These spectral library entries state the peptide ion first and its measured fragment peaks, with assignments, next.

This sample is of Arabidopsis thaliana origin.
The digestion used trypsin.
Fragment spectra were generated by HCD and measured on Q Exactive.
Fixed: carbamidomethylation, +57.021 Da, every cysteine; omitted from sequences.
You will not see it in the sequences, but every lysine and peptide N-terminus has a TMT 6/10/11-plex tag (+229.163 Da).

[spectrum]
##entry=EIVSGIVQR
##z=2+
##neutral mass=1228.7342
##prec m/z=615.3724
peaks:
110.071; 0.42
112.087; 0.14 R-NH3 immonium
136.075; 0.19
158.092; 0.14 y1-NH3
173.149; 0.09
175.118; 0.56 y1
175.156; 0.08
188.159; 0.11
226.703; 0.25
226.735; 0.38
230.169; 1.00 intact tag
248.179; 0.55
273.212; 0.14
286.150; 0.09 y2-NH3
301.207; 0.11
303.177; 0.14 y2
345.196; 0.19
347.203; 0.18
359.210; 0.25 b1
363.208; 0.19
376.276; 0.20
388.239; 0.11
401.179; 0.08
414.290; 0.21
433.295; 0.33
445.200; 0.09
459.219; 0.20
460.222; 0.78
472.296; 0.14 b2
530.347; 0.34
546.382; 0.16
555.263; 0.19
561.267; 0.20
561.596; 0.12
569.939; 0.08
571.363; 0.12 b3
574.266; 0.09
575.943; 0.16
576.280; 0.10
587.332; 0.14
632.302; 0.17
640.808; 0.17
641.305; 0.23
658.409; 0.09
659.372; 0.09 y6
686.401; 0.21
687.391; 0.09
715.414; 0.49 b5
754.842; 0.08
758.458; 0.10 y7
772.508; 0.11
773.507; 0.55
785.479; 0.09
828.496; 0.25 b6
871.527; 0.18 y8
888.534; 0.17
927.567; 0.11 b7
1055.591; 0.10
1071.625; 0.14
1072.618; 0.32
1073.617; 0.42
1074.604; 0.44
1075.607; 0.49
1078.600; 0.12
Conf.: 99%

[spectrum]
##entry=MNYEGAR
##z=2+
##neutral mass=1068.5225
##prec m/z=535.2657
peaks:
110.071; 0.29
112.087; 0.29 R-NH3 immonium
116.070; 0.15
136.075; 0.44 Y immonium
144.675; 0.09
154.061; 0.08
158.092; 0.29 y1-NH3
175.118; 1.00 y1
179.198; 0.07
188.159; 0.08
226.707; 0.50
226.739; 0.28
230.169; 0.83 intact tag
240.096; 0.11
248.180; 0.35
268.140; 0.15
269.124; 0.16
285.166; 0.08 y3-H2O
286.151; 0.24 y3-NH3
303.176; 0.91 y3
317.201; 0.09
333.217; 0.11 a1
359.211; 0.10
361.209; 0.27 b1
380.156; 0.10
416.231; 0.08
432.216; 0.08 y4
436.279; 0.09
464.275; 0.21
471.261; 0.08
475.252; 0.85 b2
476.249; 0.15 b2 isotope
503.779; 0.10
595.287; 0.08 y5
610.319; 0.43 a3
638.315; 0.51 b3
692.297; 0.10 y6-NH3
709.323; 0.27 y6
730.375; 0.08
739.363; 0.25 a4
767.354; 0.78 b4
840.360; 0.13
894.375; 0.11
895.397; 0.14
896.395; 0.16
911.402; 0.36
912.395; 0.75
913.400; 0.81
915.405; 0.61
Conf.: 99%

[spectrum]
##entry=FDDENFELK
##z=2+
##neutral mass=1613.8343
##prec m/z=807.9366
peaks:
110.073; 0.15
120.083; 0.10 F immonium
136.077; 0.08
173.152; 0.03
175.121; 0.06
175.158; 0.06
176.162; 0.07
186.155; 0.04
188.162; 0.08
226.705; 0.25
226.737; 0.18
230.174; 1.00 intact tag
248.184; 0.20
349.248; 0.08 a1
376.281; 0.42 y1
377.239; 0.05 b1
377.291; 0.05 y1 isotope
394.273; 0.04
457.302; 0.07
473.335; 0.07
489.287; 0.03
489.365; 0.15 y2
492.273; 0.17 b2
577.844; 0.04
578.351; 0.04
607.299; 0.28 b3
618.409; 0.09 y3
621.225; 0.03
708.356; 0.04 a4
736.348; 0.09 b4
745.397; 0.05
765.468; 0.04 y4
766.478; 0.05
777.912; 0.06
799.428; 0.06 prec-NH3 2+
799.926; 0.08 prec-NH3 2+ isotope
827.488; 0.04
850.389; 0.10 b5
851.396; 0.11
880.525; 0.06
969.457; 0.06
970.463; 0.07
998.471; 0.13
1008.578; 0.05 y6
1009.562; 0.09
1099.501; 0.06
1123.617; 0.05 y7
1124.585; 0.08
1126.509; 0.07 b7
1127.497; 0.23
1135.630; 0.04
1239.615; 0.06 b8
1240.598; 0.09 b8 isotope
1327.653; 0.04
1386.706; 0.04
1440.717; 0.06
1441.754; 0.07
1442.736; 0.04
1443.720; 0.06
1444.680; 0.04
1457.743; 0.12
1458.736; 0.27
1461.757; 0.18
1462.719; 0.07
Conf.: 99%